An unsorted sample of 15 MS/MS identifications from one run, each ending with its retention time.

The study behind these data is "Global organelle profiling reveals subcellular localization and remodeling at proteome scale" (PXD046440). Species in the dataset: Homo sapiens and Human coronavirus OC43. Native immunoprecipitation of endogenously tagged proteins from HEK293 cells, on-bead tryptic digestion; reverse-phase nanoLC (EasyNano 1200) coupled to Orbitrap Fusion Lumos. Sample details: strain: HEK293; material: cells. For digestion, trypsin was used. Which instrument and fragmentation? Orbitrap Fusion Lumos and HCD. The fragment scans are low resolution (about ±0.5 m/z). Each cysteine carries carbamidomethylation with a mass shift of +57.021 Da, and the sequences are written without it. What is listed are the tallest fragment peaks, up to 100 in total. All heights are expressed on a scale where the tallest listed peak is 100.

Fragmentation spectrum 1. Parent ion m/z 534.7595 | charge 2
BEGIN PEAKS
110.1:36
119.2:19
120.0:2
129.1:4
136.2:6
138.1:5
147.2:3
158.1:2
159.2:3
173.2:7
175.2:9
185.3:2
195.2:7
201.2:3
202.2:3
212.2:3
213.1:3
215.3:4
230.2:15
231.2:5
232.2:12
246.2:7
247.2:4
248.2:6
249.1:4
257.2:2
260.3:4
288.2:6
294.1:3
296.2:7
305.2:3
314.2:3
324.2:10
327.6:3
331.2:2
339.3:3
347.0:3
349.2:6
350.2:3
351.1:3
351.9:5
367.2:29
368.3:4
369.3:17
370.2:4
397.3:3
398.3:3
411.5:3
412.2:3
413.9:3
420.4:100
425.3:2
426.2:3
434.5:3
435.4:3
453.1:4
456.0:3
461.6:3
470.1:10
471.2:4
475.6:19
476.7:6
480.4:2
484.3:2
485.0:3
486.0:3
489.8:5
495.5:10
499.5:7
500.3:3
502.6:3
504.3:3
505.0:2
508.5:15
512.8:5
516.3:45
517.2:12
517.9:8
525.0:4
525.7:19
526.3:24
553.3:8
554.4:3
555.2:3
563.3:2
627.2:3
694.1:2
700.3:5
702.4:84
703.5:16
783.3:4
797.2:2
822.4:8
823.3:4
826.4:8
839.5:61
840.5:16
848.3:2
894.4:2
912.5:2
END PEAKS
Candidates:
1. TQHWFHGR: 0.99
Annotated peaks: 110.1 imm(H), 158.1 y1-NH3, 159.2 imm(W), 175.2 y1, 212.2 b2-H2O, 230.2 b2, 232.2 y2, 349.2 b3-H2O, 367.2 b3, 368.3 b3 M+1, 369.3 y3, 370.2 y3 M+1, 420.4 y6++, 516.3 y4, 517.2 y4 M+1, 525.7 p-H2O++, 553.3 b4, 554.4 b4 M+1, 702.4 y5, 703.5 y5 M+1, 822.4 y6-NH3, 823.3 y6-NH3 M+1, 839.5 y6, 840.5 y6 M+1, 894.4 b7
Eluted at 9.7 min

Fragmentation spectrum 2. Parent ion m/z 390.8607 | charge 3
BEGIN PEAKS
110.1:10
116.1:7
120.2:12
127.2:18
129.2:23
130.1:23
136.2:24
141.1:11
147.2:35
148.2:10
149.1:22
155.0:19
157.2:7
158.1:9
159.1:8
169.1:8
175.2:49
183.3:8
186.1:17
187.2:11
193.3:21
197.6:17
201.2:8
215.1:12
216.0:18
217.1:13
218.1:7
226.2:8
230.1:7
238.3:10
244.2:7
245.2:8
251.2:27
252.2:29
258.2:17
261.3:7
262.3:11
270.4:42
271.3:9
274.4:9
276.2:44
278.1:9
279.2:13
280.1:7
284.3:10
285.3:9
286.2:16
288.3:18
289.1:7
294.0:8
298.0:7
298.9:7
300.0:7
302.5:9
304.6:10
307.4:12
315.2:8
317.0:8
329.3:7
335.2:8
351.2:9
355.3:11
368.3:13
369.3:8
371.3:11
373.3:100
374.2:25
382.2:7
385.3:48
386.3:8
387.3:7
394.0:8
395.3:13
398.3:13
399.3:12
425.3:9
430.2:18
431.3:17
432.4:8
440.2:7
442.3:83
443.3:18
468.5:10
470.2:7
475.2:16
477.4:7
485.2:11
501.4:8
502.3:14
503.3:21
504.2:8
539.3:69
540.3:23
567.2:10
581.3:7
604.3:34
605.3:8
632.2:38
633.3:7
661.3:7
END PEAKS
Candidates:
1. GCREEPGPLR: 0.99
Annotated peaks: 157.2 y1-H2O, 158.1 y1-NH3, 175.2 y1, 270.4 y5++, 288.3 y2, 368.3 y3-NH3, 385.3 y3, 386.3 y3 M+1, 425.3 y4-NH3, 442.3 y4 or b8++, 477.4 y8++, 485.2 b4-H2O, 503.3 b4, 504.2 b4 M+1, 539.3 y5, 540.3 y5 M+1, 632.2 b5, 633.3 b5 M+1
Eluted at 10.9 min

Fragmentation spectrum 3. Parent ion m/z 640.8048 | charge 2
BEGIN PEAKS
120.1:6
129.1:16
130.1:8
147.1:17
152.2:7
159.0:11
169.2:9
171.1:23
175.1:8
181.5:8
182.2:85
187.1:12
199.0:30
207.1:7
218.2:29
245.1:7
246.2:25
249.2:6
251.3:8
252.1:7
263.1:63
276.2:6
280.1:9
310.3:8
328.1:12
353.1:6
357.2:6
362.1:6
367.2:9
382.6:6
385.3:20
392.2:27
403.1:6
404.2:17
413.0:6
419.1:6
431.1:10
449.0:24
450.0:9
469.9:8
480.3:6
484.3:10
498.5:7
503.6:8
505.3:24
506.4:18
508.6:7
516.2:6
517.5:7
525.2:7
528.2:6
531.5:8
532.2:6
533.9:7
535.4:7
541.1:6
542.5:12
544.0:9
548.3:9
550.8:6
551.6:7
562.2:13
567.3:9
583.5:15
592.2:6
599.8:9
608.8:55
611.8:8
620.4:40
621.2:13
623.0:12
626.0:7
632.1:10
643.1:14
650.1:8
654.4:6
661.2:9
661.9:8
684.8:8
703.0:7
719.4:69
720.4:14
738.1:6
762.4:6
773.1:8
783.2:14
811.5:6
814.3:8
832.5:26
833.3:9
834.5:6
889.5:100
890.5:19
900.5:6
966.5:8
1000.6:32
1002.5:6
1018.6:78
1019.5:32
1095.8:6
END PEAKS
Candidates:
1. DM[Oxidation]EGLVDTSVAK: 0.99
Annotated peaks: 129.1 y1-H2O, 147.1 y1, 218.2 y2, 245.1 b2-H2O, 263.1 b2, 392.2 b3, 404.2 y4, 431.1 b4-H2O, 449.0 b4, 450.0 b4 M+1, 505.3 y5, 562.2 b5, 583.5 y11++, 620.4 y6, 621.2 y6 M+1, 661.2 b6, 719.4 y7, 720.4 y7 M+1, 832.5 y8, 889.5 y9, 890.5 y9 M+1, 1018.6 y10, 1019.5 y10 M+1
Eluted at 26.3 min

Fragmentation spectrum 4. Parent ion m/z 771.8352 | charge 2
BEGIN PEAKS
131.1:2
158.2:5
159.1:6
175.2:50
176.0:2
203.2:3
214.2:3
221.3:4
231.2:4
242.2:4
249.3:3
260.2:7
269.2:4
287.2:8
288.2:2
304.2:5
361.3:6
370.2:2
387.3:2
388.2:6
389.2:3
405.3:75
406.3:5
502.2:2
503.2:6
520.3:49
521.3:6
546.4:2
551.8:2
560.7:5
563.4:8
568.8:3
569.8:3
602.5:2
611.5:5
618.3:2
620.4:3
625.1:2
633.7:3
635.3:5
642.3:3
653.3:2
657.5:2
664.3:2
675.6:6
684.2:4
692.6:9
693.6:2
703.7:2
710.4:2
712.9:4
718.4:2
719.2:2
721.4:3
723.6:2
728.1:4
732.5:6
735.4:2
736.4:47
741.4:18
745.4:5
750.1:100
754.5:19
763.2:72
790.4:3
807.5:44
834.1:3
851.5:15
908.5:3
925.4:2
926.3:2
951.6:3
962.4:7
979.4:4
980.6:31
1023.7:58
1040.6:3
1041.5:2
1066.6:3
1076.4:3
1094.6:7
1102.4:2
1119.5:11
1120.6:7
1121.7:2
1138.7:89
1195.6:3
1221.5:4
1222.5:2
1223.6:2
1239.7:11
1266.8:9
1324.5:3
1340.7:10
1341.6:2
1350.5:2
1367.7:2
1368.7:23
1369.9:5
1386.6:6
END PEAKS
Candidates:
1. TGTFREDTDDTER: 0.99
Annotated peaks: 158.2 y1-NH3, 159.1 b2, 175.2 y1, 242.2 b3-H2O, 260.2 b3, 287.2 y2-NH3, 304.2 y2, 405.3 y3, 406.3 y3 M+1, 520.3 y4, 521.3 y4 M+1, 546.4 b5-NH3, 563.4 b5, 635.3 y5, 675.6 b6-NH3, 692.6 b6, 693.6 b6 M+1, 736.4 y6, 763.2 p-H2O++, 807.5 b7, 851.5 y7, 908.5 b8, 962.4 y8-H2O, 980.6 y8, 1023.7 b9, 1119.5 y9-NH3, 1138.7 b10, 1239.7 b11, 1266.8 y10-NH3, 1340.7 a12, 1367.7 y11-NH3, 1368.7 b12, 1369.9 b12 M+1
Eluted at 12.3 min

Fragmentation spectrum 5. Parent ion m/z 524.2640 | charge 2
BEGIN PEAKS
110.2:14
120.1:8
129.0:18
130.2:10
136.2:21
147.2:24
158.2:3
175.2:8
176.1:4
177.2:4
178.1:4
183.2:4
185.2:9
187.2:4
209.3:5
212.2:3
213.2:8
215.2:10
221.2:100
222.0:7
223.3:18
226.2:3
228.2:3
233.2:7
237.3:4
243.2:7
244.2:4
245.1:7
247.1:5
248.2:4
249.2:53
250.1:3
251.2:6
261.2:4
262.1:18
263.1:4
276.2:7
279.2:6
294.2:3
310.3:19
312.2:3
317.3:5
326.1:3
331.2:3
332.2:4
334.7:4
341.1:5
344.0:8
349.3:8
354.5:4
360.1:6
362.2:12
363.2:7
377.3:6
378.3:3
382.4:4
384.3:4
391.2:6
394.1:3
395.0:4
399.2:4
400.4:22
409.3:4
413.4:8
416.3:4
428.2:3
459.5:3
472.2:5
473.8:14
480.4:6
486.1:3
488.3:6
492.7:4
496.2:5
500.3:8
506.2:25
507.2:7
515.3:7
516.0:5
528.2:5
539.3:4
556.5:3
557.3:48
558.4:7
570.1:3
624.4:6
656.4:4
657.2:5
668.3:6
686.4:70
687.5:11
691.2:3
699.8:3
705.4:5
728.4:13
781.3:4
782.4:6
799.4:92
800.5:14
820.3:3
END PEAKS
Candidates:
1. TFLEGSHTR: 0.99
Annotated peaks: 110.2 imm(H), 120.1 imm(F), 175.2 y1, 221.2 a2, 249.2 b2, 276.2 y2, 362.2 b3, 400.4 y7++, 413.4 y3, 473.8 y8++, 500.3 y4, 557.3 y5, 558.4 y5 M+1, 686.4 y6, 687.5 y6 M+1, 782.4 y7-NH3, 799.4 y7, 800.5 y7 M+1
Eluted at 12.3 min

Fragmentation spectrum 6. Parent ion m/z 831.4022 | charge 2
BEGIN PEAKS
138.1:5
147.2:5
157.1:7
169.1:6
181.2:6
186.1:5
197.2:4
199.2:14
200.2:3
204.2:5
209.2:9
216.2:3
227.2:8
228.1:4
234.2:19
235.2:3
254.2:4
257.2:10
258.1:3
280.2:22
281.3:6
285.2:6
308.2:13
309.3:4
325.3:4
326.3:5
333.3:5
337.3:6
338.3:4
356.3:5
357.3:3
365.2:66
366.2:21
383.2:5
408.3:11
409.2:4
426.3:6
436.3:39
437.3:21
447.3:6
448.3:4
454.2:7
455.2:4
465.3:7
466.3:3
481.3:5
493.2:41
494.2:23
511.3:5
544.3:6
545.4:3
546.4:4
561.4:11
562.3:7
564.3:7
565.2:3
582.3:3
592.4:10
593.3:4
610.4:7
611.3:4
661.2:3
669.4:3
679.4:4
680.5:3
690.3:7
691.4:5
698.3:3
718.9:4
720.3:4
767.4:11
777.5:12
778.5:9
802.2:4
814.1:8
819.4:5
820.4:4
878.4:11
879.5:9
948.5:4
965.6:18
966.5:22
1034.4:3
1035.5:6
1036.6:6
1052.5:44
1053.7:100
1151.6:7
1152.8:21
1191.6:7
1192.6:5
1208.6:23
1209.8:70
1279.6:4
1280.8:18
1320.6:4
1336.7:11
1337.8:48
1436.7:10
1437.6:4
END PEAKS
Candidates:
1. EPVGAGVSSTSENNVSK: 0.99
Annotated peaks: 147.2 y1, 199.2 a2, 209.2 b2-H2O, 216.2 y2-H2O, 227.2 b2, 234.2 y2, 308.2 b3-H2O, 326.3 b3, 333.3 y3, 365.2 b4-H2O, 366.2 b4-H2O M+1, 383.2 b4, 426.3 a5, 436.3 b5-H2O, 447.3 y4, 454.2 b5, 493.2 b6-H2O, 511.3 b6, 544.3 y5-NH3, 561.4 y5, 582.3 a7, 592.4 b7-H2O, 593.3 b7-H2O M+1, 610.4 b7, 611.3 b7 M+1, 679.4 b8-H2O, 690.3 y6, 777.5 y7, 878.4 y8, 948.5 y9-NH3, 965.6 y9, 1035.5 y10-NH3, 1052.5 y10, 1151.6 y11, 1191.6 y12-NH3, 1192.6 y12-NH3 M+1, 1208.6 y12, 1279.6 y13, 1336.7 y14
Eluted at 16.9 min

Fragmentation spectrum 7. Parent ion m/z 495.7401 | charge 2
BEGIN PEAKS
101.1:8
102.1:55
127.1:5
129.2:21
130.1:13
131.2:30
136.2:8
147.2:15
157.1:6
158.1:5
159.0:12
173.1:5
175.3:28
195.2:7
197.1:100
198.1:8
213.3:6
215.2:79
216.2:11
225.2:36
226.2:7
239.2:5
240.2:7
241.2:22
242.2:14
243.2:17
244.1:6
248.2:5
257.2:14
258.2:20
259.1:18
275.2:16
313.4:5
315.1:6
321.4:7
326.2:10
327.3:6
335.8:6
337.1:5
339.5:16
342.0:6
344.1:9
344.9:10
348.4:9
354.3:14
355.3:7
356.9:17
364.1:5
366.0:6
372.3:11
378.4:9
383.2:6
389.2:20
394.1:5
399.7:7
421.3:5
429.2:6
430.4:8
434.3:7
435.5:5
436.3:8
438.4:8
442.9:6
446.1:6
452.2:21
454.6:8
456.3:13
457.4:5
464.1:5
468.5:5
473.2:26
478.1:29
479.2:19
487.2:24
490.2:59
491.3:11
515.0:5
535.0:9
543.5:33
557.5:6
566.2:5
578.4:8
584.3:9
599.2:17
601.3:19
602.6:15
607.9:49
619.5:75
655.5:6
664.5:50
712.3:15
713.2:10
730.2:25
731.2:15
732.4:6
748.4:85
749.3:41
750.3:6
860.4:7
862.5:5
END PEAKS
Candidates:
1. ELEETNQK: 0.99
Annotated peaks: 102.1 a1, 147.2 y1, 215.2 a2, 225.2 b2-H2O, 243.2 b2, 257.2 y2-H2O, 258.2 y2-NH3, 275.2 y2, 344.1 a3, 354.3 b3-H2O, 372.3 b3, 389.2 y3, 473.2 y4-NH3 or a4, 490.2 y4, 491.3 y4 M+1, 584.3 b5-H2O, 601.3 y5-H2O, 619.5 y5, 748.4 y6, 749.3 y6 M+1
Eluted at 5.7 min

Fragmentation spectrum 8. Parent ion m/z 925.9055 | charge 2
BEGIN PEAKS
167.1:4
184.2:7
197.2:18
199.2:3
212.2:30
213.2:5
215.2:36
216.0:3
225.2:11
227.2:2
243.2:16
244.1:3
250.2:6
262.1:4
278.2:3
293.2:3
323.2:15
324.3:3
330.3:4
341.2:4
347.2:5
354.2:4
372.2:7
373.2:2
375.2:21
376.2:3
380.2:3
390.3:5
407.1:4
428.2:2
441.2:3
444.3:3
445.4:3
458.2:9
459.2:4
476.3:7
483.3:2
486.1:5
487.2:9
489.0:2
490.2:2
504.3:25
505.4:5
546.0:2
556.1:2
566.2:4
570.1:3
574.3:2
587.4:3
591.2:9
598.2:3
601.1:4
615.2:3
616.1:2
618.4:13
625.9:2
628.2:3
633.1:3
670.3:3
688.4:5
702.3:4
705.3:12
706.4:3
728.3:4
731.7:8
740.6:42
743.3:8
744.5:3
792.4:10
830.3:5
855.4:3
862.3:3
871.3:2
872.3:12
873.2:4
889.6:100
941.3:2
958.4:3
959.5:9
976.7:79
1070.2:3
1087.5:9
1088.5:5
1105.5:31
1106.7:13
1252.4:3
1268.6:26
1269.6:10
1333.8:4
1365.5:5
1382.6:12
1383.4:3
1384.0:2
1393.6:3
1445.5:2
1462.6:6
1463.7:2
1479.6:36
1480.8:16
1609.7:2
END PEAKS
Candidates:
1. EIEPNYESPSSNNQDK: 0.99
Annotated peaks: 215.2 a2, 225.2 b2-H2O, 243.2 b2, 262.1 y2, 354.2 b3-H2O, 390.3 y3, 441.2 a4, 487.2 y4-NH3, 504.3 y4, 505.4 y4 M+1, 566.2 b5-NH3, 618.4 y5, 688.4 y6-NH3, 705.3 y6, 706.4 y6 M+1, 728.3 b6-H2O, 740.6 y13++, 792.4 y7, 871.3 y8-H2O, 872.3 y8-NH3, 873.2 y8-NH3 M+1, 889.6 y8, 958.4 y9-H2O, 959.5 y9-NH3, 976.7 y9, 1087.5 y10-H2O, 1105.5 y10, 1106.7 y10 M+1, 1268.6 y11, 1269.6 y11 M+1, 1365.5 y12-NH3, 1382.6 y12, 1383.4 y12 M+1, 1462.6 y13-NH3, 1463.7 y13-NH3 M+1, 1479.6 y13, 1480.8 y13 M+1
Eluted at 19.5 min

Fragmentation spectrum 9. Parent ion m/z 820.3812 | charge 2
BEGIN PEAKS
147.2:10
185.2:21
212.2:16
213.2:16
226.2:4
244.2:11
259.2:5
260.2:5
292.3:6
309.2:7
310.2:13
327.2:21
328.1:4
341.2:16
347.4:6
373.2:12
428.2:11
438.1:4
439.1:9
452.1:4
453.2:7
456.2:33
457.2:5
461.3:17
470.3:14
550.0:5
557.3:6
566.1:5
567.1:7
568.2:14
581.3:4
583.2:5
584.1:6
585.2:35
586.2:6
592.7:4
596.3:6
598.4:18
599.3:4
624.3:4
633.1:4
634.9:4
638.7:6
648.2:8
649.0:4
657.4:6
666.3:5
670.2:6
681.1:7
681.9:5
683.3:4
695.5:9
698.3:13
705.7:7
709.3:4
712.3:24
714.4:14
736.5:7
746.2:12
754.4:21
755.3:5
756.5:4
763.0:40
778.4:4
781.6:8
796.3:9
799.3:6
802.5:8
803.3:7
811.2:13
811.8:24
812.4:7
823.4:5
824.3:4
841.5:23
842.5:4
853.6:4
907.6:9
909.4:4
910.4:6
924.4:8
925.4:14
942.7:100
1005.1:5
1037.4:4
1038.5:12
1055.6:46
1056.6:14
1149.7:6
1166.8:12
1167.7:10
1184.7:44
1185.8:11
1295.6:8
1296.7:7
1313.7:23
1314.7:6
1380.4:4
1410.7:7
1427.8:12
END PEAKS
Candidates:
1. DPNEEITENHNSLK: 0.99
Annotated peaks: 147.2 y1, 185.2 a2, 213.2 b2, 260.2 y2, 309.2 b3-H2O, 310.2 b3-NH3, 327.2 b3, 347.4 y3, 428.2 a4, 438.1 b4-H2O, 439.1 b4-NH3, 456.2 b4, 457.2 b4 M+1, 461.3 y4, 557.3 a5, 568.2 b5-NH3, 581.3 y5-NH3, 585.2 b5, 586.2 b5 M+1, 598.4 y5, 599.3 y5 M+1, 657.4 y11++, 695.5 y6-NH3, 698.3 b6, 712.3 y6, 714.4 y12++, 763.0 y13++, 799.3 b7, 823.4 y7-H2O, 841.5 y7, 842.5 y7 M+1, 910.4 b8-H2O, 924.4 y8-H2O, 925.4 y8-NH3, 942.7 y8, 1038.5 y9-NH3, 1055.6 y9, 1056.6 y9 M+1, 1184.7 y10, 1185.8 y10 M+1, 1295.6 y11-H2O, 1313.7 y11, 1314.7 y11 M+1, 1410.7 y12-NH3, 1427.8 y12
Eluted at 18.0 min

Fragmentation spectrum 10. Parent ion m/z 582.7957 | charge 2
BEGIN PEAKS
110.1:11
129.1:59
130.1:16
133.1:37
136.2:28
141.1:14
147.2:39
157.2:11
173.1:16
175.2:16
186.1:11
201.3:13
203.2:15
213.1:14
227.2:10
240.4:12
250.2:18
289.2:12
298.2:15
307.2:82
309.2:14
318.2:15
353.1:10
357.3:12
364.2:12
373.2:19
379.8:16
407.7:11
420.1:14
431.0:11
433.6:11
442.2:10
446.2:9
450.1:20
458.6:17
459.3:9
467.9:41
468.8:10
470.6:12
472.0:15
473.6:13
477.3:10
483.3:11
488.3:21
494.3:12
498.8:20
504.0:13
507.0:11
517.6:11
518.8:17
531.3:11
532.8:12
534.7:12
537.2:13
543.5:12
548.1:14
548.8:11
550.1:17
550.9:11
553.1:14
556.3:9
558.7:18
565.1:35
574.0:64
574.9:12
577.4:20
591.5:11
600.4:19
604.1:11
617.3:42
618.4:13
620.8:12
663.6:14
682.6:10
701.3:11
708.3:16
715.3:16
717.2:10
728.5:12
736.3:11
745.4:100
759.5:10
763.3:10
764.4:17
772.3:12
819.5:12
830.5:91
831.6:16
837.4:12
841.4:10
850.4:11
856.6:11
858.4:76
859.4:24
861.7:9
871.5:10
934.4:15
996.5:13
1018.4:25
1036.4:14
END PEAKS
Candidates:
1. RLSMEQICK: 0.99
Annotated peaks: 129.1 a1, 147.2 y1, 289.2 y2-H2O, 307.2 y2, 357.3 b3, 420.1 y3, 488.3 b4, 531.3 y4-NH3, 574.0 p-H2O++, 617.3 b5, 618.4 b5 M+1, 745.4 b6, 841.4 b7-NH3, 858.4 b7, 859.4 b7 M+1, 1018.4 b8
Eluted at 17.9 min

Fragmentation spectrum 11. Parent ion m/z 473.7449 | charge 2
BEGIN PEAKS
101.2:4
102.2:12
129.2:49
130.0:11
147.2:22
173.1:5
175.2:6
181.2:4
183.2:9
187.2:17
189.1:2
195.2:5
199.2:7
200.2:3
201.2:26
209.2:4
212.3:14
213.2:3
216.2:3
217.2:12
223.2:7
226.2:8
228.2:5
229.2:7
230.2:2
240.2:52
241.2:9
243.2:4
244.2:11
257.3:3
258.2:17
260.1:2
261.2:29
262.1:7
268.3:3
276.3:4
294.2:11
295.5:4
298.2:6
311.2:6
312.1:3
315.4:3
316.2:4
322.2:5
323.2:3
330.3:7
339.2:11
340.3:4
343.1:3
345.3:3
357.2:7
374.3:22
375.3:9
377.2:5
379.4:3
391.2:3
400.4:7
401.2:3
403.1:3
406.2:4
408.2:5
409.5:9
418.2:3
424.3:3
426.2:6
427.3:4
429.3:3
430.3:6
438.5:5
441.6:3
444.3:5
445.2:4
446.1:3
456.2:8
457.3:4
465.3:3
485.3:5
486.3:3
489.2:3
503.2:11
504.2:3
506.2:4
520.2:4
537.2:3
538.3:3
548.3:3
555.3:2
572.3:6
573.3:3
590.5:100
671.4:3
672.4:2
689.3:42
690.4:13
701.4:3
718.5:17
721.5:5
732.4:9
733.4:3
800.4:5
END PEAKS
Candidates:
1. EQVSELNK: 0.99
Annotated peaks: 102.2 a1, 129.2 y1-H2O, 147.2 y1, 240.2 b2-H2O, 244.2 y2-NH3, 258.2 b2, 261.2 y2, 339.2 b3-H2O, 357.2 b3, 374.3 y3, 409.5 y7++, 444.3 b4, 503.2 y4, 504.2 y4 M+1, 555.3 b5-H2O, 590.5 y5, 671.4 y6-H2O, 689.3 y6, 690.4 y6 M+1
Eluted at 11.6 min

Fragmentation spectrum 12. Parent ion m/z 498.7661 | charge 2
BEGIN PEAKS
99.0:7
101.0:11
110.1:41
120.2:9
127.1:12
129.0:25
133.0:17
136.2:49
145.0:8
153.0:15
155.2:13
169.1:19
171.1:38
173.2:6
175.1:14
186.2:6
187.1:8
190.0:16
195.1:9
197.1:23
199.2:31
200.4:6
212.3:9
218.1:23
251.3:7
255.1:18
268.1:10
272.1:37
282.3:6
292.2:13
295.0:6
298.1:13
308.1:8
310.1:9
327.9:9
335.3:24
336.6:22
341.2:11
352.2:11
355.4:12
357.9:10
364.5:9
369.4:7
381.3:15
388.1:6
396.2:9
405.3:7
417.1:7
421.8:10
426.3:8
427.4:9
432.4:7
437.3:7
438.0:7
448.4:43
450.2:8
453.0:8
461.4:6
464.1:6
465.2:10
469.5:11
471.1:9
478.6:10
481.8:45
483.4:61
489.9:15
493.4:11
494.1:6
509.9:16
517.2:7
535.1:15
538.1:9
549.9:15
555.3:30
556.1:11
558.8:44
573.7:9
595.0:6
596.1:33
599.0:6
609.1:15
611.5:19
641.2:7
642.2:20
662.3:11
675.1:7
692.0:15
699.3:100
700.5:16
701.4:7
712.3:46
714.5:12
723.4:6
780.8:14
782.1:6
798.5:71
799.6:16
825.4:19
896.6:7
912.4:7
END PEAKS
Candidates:
1. TPVGSPWPR: 0.99
Annotated peaks: 171.1 a2, 175.1 y1, 199.2 b2, 255.1 y2-NH3, 272.1 y2, 298.1 b3, 355.4 b4, 448.4 y8++, 489.9 p-H2O++, 555.3 y4, 556.1 y4 M+1, 642.2 y5, 699.3 y6, 700.5 y6 M+1, 798.5 y7, 799.6 y7 M+1
Eluted at 25.1 min

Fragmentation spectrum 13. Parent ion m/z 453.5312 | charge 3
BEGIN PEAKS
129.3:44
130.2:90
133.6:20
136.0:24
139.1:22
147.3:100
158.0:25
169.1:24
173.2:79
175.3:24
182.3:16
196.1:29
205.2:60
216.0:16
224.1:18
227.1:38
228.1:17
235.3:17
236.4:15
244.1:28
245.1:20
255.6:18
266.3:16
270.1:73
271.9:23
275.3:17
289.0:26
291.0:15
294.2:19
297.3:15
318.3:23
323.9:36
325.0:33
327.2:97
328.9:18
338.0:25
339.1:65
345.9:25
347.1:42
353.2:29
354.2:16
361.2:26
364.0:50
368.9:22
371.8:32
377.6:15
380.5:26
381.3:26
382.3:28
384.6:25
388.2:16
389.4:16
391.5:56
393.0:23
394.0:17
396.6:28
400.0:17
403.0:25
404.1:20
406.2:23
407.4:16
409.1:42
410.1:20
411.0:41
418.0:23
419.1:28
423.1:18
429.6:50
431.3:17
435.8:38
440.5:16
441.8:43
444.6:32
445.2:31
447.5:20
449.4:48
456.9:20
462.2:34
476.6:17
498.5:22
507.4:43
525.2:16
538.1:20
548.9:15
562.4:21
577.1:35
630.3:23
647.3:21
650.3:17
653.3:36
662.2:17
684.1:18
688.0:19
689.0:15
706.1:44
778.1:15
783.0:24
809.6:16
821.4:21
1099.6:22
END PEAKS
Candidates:
1. RHDEDEDDSLK: 0.99
Annotated peaks: 147.3 y1 or b2++, 205.2 b3++, 294.2 b2, 327.2 b5++, 347.1 y3, 391.5 b6++, 409.1 b3, 411.0 y7++, 449.4 b7++, 462.2 y4, 538.1 b4, 577.1 y5, 653.3 b5, 706.1 y6, 821.4 y7
Eluted at 4.2 min

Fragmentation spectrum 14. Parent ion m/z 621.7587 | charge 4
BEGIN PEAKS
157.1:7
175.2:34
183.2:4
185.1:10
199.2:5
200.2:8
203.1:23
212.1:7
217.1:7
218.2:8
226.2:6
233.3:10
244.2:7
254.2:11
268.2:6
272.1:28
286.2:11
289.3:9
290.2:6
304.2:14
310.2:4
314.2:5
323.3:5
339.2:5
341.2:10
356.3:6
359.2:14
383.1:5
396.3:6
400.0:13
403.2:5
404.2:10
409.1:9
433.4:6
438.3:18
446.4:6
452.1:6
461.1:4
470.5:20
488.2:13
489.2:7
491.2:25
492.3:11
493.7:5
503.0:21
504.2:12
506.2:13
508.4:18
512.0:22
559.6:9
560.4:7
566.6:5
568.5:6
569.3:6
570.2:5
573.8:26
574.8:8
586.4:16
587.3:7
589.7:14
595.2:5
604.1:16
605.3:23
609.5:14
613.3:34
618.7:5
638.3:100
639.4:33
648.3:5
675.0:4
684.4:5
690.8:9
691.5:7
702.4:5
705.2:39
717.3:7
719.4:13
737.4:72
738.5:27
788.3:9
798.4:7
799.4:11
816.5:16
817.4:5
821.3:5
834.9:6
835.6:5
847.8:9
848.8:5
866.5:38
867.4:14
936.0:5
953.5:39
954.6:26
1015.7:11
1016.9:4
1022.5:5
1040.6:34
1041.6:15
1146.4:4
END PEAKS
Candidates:
1. ICDCYHCHVYPYPNTAEER: 0.99
Annotated peaks: 157.1 y1-H2O, 175.2 y1, 286.2 y2-H2O, 304.2 y2, 433.4 y3, 470.5 b10+++, 504.2 y4, 573.8 b8++, 605.3 y5, 702.4 y6-NH3, 705.2 b10++, 719.4 y6, 799.4 y7-NH3, 816.5 y7, 817.4 y7 M+1, 834.9 b12++, 1146.4 b8
Eluted at 22.8 min

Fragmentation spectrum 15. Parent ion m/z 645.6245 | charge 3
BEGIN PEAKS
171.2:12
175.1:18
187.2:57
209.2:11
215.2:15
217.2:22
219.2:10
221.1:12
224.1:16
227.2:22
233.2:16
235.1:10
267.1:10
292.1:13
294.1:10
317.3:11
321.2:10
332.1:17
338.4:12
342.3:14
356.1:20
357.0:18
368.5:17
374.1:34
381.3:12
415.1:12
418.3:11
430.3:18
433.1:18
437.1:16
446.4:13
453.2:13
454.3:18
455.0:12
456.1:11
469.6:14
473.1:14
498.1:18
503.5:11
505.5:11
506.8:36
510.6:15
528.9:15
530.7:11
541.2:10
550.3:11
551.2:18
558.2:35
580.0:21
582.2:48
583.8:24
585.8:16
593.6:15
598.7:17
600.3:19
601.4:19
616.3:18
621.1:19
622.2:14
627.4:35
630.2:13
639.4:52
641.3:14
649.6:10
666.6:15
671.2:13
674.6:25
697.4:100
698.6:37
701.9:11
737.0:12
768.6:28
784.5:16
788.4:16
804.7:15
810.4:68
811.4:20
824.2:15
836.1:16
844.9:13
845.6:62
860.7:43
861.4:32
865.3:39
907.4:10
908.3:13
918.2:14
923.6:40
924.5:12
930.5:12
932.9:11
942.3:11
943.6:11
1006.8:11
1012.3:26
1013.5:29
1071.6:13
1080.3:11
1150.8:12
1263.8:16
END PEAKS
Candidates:
1. EHQEDPEM[Oxidation]LIDLMYR: 0.99
Annotated peaks: 175.1 y1, 267.1 b2, 433.1 b7++, 506.8 b8++, 582.2 y4, 600.3 y9++, 639.4 b5, 697.4 y5, 698.6 y5 M+1, 810.4 y6, 811.4 y6 M+1, 865.3 b7, 923.6 y7, 924.5 y7 M+1, 1012.3 b8
Eluted at 51.1 min